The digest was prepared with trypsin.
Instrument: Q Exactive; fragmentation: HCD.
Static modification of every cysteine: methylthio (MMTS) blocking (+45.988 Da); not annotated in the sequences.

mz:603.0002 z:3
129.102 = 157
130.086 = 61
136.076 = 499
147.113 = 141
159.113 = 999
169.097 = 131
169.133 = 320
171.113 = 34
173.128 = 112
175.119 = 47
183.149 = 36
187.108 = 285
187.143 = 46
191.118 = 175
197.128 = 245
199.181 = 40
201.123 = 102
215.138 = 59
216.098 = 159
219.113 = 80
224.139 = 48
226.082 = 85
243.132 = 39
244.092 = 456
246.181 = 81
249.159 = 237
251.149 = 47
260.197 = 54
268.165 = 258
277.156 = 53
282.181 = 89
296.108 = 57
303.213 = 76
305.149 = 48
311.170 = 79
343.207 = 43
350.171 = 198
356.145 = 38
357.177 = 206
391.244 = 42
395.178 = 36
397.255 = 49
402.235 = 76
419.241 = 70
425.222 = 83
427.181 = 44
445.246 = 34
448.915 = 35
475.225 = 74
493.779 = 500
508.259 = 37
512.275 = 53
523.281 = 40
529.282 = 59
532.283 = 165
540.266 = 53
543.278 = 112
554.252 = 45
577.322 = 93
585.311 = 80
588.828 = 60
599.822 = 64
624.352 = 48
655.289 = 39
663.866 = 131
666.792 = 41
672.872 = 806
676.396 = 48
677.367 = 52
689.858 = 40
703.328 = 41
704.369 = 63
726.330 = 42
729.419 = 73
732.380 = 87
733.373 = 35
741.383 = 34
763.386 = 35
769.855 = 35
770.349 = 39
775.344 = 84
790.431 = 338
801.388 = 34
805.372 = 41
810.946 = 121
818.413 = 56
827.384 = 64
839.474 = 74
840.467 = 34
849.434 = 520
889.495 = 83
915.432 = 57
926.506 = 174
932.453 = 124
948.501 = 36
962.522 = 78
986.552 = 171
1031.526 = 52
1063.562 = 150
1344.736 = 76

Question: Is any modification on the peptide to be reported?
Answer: No, nothing to report.

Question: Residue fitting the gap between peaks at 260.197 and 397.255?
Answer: Gap of 137.058 observed, consistent with residue mass 137.059 for histidine (H).

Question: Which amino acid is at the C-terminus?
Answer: Lysine, symbol K.

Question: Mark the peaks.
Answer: 147.113 -> y1 +K, 260.197 -> y2 +L, 397.255 -> y3 +H, 839.474 -> y7, 926.506 -> y8 +S, 1063.562 -> y9 +H, 532.283 -> y9(2+), 588.828 -> y10(2+) +L, 624.352 -> y11(2+) +A, 1344.736 -> y12 +P, 672.872 -> y12(2+), 729.419 -> y13(2+) +I, 810.946 -> y14(2+) +Y, 187.108 -> b2 +SV, 350.171 -> b3 +Y, 129.102 -> y1-H2O, 130.086 -> y1-NH3, 523.281 -> y9-H2O(2+), 663.866 -> y12-H2O(2+), 169.097 -> b2-H2O, 445.246 -> b4-H2O, 159.113 -> a2, 282.181 -> internal IPA, 419.241 -> internal PALH, 136.076 -> Y immonium

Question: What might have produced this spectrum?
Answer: SVYIPALHSSVQQHLK (prob. 99%)

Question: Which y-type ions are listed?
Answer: y1, y2, y3, y7, y8, y9, y10, y11, y12, y13 and y14.